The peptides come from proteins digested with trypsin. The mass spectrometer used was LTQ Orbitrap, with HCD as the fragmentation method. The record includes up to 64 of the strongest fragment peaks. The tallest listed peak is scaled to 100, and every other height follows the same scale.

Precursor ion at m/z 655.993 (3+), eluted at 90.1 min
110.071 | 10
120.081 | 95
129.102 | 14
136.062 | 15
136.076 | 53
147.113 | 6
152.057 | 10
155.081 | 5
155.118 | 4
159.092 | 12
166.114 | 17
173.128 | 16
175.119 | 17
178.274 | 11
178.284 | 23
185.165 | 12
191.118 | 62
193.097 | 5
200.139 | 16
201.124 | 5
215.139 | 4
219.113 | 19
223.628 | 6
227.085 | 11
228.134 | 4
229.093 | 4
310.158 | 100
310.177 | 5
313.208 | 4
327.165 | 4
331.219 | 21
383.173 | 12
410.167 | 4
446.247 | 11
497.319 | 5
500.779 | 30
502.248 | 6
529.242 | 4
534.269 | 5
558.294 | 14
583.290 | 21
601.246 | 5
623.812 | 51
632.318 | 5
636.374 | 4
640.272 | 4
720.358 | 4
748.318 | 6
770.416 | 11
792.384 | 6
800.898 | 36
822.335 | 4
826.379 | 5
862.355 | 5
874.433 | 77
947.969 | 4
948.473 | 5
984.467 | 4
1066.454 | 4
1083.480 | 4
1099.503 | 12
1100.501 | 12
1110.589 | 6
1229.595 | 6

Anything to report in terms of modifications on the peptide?
Yes. On the peptide: biotinylation on K4.

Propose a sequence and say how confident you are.
AFFK[+226.0776]MDNVLIDDRR - high, 90%

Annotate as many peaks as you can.
175.119 (y_1); 331.219 (y_2); 166.114 (y_2^2); 446.247 (y_3); 223.628 (y_3^2); 500.779 (y_8^2); 558.294 (y_9^2); 623.812 (y_10^2); 800.898 (y_11^2); 534.269 (y_11^3); 874.433 (y_12^2); 583.290 (y_12^3); 947.969 (y_13^2); 632.318 (y_13^3); 219.113 (b_2); 720.358 (b_4); 313.208 (y_2-H2O); 770.416 (y_6-NH3); 1229.595 (y_10-NH3); 792.384 (y_11-NH3^2); 191.118 (a_2); 502.248 (internal FK[+226.0776]); 601.246 (internal K[+226.0776]MD); 748.318 (internal FK[+226.0776]MD); 120.081 (Imm-F); 948.473 (y_13^2 M+1)